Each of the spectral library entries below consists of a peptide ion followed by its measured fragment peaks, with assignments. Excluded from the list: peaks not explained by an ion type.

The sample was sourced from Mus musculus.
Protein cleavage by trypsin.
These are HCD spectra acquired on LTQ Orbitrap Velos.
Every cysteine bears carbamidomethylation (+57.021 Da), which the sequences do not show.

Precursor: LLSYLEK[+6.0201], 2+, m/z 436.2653
135.123 30 y1-H2O
136.076 25 imm. Y
136.107 12 y1-NH3
153.133 30 y1
173.129 3 LS-CO internal
199.181 100 a2
201.124 4 LS internal
215.139 4 LE-CO internal
223.108 37 SY-CO internal
227.176 20 b2
243.134 21 LE internal
249.162 3 YL-CO internal
251.103 53 SY internal
264.165 50 y2-H2O
277.155 5 YL internal
282.175 47 y2
346.177 17 LSY-H2O internal
364.187 32 LSY internal
395.260 39 y3
493.229 9 SYLE internal
558.322 13 y4
645.355 90 y5
758.439 28 y6
Probability correct: 99%

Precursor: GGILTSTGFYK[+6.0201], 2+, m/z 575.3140
120.081 58 imm. F
135.123 37 y1-H2O
136.076 58 imm. Y
136.106 9 y1-NH3
153.133 14 y1
200.139 26 a3
228.134 76 b3
316.197 53 y2
463.263 9 y3
520.288 25 y4
621.337 9 y5
708.367 51 y6
809.414 100 y7
922.493 41 y8
Probability correct: 99%